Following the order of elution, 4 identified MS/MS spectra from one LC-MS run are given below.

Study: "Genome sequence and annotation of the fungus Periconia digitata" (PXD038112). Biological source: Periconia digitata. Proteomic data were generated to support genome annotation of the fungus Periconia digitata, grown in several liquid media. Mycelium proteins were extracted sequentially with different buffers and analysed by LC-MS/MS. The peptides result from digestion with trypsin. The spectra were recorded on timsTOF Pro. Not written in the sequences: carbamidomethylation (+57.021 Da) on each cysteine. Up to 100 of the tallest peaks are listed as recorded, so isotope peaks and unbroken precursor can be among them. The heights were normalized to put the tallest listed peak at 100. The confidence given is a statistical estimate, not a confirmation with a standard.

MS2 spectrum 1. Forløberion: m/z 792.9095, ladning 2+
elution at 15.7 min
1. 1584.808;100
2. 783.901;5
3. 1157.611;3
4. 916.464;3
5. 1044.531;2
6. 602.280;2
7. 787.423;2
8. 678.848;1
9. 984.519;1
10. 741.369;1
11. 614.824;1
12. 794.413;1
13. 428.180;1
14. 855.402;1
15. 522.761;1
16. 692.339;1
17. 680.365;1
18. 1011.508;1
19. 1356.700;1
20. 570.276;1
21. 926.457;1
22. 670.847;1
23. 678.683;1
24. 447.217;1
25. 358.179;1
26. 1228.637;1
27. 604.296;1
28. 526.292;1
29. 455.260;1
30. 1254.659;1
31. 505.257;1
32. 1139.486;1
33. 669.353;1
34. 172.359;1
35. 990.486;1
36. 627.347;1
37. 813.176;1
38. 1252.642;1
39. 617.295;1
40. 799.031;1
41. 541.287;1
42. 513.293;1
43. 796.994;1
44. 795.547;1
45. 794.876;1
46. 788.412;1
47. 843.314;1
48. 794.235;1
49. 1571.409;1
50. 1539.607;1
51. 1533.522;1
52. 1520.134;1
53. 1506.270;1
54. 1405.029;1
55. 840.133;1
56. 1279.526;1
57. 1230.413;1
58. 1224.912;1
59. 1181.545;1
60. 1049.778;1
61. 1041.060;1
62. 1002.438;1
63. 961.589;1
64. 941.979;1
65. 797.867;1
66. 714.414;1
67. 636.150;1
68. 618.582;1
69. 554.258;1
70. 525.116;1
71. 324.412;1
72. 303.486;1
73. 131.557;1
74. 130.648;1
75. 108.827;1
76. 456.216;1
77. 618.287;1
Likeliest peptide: DLQALQEGKPTAADK
P(correct): 90%
Matched intensity: 82%
Cleavages seen: 9 of 14
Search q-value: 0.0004
Marked peaks: 505.257 (y5) | 522.761 (y10^2) | 541.287 (b5) | 614.824 (y12^2) | 669.353 (b6) | 678.848 (y13^2) | 783.901 (parent-H2O^2) | 787.423 (y8) | 855.402 (b8) | 916.464 (y9) | 1044.531 (y10) | 1157.611 (y11) | 1228.637 (y12) | 1252.642 (b12) | 1356.700 (y13) | 1584.808 (parent)

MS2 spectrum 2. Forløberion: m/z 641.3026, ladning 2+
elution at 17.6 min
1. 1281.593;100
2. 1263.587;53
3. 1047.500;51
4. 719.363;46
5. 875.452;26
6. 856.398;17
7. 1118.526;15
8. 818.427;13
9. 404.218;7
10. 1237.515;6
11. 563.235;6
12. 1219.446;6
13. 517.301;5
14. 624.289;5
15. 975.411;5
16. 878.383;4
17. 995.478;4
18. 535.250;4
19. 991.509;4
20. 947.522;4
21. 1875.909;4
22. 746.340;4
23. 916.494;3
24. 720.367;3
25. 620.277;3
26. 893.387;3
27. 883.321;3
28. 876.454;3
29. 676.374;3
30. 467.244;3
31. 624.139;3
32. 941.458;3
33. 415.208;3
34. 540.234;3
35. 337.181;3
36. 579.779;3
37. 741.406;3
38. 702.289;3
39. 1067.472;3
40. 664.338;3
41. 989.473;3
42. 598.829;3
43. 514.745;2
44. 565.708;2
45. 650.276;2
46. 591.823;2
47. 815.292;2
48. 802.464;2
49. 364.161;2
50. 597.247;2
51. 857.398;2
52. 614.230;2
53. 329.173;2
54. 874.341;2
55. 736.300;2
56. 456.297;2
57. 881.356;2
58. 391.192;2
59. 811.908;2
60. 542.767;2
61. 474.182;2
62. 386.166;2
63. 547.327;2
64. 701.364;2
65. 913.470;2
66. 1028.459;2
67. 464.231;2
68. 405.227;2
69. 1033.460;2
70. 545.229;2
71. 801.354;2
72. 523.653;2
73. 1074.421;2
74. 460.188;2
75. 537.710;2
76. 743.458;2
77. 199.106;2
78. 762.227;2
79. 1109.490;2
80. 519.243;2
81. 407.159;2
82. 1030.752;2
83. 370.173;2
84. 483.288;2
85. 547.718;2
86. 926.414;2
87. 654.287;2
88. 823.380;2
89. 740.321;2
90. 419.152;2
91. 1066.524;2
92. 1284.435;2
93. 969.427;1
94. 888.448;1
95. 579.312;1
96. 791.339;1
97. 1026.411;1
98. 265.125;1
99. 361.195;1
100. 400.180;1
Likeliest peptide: YAGDGVSDLSAAR
P(correct): 99%
Matched intensity: 53%
Cleavages seen: 8 of 12
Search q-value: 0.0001
Marked peaks: 404.218 (y4) | 407.159 (b4) | 517.301 (y5) | 535.250 (a6) | 545.229 (b6-H2O) | 563.235 (b6) | 650.276 (b7) | 701.364 (y7-H2O) | 719.363 (y7) | 720.367 (y7 iso1) | 818.427 (y8) | 875.452 (y9) | 876.454 (y9 iso1) | 878.383 (b9) | 1047.500 (y11) | 1118.526 (y12) | 1281.593 (parent)

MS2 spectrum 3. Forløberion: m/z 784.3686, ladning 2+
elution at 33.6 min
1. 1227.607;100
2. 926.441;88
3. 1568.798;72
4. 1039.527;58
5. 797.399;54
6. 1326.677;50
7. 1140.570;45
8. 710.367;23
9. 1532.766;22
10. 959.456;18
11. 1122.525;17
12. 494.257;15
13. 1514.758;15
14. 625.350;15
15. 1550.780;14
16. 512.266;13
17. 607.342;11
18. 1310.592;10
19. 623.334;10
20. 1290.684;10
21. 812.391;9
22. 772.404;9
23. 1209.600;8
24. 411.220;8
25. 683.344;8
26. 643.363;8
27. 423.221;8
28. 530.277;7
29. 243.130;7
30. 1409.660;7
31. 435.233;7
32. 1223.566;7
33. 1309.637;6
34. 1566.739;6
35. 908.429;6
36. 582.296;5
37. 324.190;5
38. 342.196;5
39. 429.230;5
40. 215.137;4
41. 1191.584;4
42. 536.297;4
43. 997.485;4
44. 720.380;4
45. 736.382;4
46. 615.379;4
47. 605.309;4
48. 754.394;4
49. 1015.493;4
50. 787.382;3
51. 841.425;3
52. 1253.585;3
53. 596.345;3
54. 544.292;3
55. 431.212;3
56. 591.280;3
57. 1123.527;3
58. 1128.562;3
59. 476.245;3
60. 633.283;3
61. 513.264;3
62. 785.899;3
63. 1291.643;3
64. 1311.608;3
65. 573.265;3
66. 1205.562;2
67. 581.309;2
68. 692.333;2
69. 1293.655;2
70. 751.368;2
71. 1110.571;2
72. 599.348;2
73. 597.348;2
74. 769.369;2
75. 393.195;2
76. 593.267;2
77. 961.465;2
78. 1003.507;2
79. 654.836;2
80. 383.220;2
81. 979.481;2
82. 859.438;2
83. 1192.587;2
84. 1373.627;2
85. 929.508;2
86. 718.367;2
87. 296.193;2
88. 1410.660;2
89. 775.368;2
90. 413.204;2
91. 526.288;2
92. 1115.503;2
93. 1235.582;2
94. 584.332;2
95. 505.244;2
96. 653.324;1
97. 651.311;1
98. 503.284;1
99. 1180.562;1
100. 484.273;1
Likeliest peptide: SAVSTYFETFPYR
P(correct): 90%
Matched intensity: 11%
Cleavages seen: 9 of 12
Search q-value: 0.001
Marked peaks: 435.233 (y3) | 582.296 (y4) | 591.280 (b6-H2O) | 683.344 (y5) | 775.368 (parent-H2O^2) | 812.391 (y6) | 959.456 (y7) | 1115.503 (b10-H2O) | 1122.525 (y8) | 1123.527 (y8 iso1) | 1205.562 (y9-H2O) | 1223.566 (y9) | 1310.592 (y10) | 1409.660 (y11) | 1410.660 (y11 iso1)

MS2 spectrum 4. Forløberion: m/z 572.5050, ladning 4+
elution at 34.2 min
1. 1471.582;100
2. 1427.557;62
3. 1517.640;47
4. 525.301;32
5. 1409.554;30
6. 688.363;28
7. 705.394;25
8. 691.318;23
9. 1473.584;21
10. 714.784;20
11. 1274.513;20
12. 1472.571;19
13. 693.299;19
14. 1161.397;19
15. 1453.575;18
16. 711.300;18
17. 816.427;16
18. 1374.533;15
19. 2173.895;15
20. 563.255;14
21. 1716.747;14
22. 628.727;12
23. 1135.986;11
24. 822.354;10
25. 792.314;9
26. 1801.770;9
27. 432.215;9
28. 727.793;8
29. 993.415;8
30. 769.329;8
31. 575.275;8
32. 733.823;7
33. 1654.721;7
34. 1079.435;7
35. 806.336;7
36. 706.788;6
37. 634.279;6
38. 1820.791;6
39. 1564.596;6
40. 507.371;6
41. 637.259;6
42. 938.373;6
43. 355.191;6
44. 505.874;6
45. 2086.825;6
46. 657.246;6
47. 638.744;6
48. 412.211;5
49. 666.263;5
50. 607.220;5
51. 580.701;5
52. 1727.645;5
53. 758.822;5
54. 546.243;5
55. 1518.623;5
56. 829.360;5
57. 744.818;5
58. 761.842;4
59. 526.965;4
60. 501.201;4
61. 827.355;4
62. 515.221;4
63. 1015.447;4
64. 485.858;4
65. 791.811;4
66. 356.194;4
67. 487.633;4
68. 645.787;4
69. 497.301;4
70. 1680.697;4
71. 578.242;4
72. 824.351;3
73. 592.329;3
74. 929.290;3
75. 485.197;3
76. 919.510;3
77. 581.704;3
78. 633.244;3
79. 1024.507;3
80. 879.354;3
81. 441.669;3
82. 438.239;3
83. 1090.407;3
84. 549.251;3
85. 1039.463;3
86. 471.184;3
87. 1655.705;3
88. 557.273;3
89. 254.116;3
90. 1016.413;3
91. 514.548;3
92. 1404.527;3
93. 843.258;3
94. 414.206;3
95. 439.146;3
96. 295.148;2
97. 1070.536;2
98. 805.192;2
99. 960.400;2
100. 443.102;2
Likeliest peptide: IPSAVGYQPTLAVDMGAMQER with an iron(III) ion in place of three protons (+52.911 Da) (unlocalised)
P(correct): 90%
Marked peaks: 414.206 (y3-H2O) | 432.215 (y3) | 525.301 (b6) | 563.255 (y4) | 580.701 (y10^2) | 628.727 (y11-NH3^2) | 688.363 (b7) | 691.318 (y6) | 727.793 (y13-NH3^2) | 791.811 (y14-NH3^2) | 816.427 (b8) | 822.354 (y7) | 1374.533 (y12) | 1453.575 (y13-H2O) | 1471.582 (y13) | 2173.895 (y20)